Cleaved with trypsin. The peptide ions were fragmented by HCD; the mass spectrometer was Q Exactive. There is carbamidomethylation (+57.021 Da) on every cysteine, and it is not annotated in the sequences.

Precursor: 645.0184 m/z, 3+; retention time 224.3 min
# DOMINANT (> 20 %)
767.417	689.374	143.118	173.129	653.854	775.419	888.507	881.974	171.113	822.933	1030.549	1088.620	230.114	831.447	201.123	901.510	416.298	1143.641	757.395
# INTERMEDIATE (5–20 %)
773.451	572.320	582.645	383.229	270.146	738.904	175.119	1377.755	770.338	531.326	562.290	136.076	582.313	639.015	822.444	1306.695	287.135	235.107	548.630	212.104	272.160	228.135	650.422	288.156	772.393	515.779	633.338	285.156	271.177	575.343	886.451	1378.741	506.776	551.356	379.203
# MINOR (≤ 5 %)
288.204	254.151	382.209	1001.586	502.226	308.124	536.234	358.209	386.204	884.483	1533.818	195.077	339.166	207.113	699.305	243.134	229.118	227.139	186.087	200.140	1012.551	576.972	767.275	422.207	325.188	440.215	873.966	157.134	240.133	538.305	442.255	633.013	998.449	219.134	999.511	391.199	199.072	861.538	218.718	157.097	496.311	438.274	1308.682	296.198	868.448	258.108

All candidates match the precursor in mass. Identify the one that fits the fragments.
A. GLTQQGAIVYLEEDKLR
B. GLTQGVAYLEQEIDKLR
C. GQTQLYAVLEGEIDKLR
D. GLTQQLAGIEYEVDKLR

B (GLTQGVAYLEQEIDKLR). Per candidate, the matched b and y ions number 10 for A, 21 for B, 7 for C and 10 for D.

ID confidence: very high, 99%
Marked peaks:
136.08	imm Y
143.12	a2
157.10	internal GV
171.11	b2
175.12	y1
186.09	internal QG
200.14	y3-NH3 2+
201.12	internal ID-CO
207.11	internal AY-CO
212.10	internal TQ-H2O
228.14	internal GVA
229.12	internal ID
230.11	internal TQ
235.11	internal AY
243.13	internal LE
254.15	b3-H2O
258.11	internal EQ
271.18	y2-NH3
272.16	b3
285.16	internal QGV
287.14	internal TQG
288.20	y2
382.21	b4-H2O
386.20	internal TQGV
391.20	internal GVAY
416.30	y3
440.22	b5-NH3
442.26	y7-H2O 2+
506.78	y8-H2O 2+
515.78	y8 2+
531.33	y4
538.31	b6-H2O
572.32	y9 2+
639.02	precursor-H2O 3+
653.85	y10 2+
689.37	y11 2+
738.90	y12 2+
767.42	y13 2+
772.39	b8-H2O
773.45	y6
822.44	y14-H2O 2+
822.93	y14-NH3 2+
831.45	y14 2+
881.97	y15 2+
884.48	y7-NH3
901.51	y7
1012.55	y8-H2O
1030.55	y8
1143.64	y9
1306.70	y10
1377.76	y11
1533.82	y13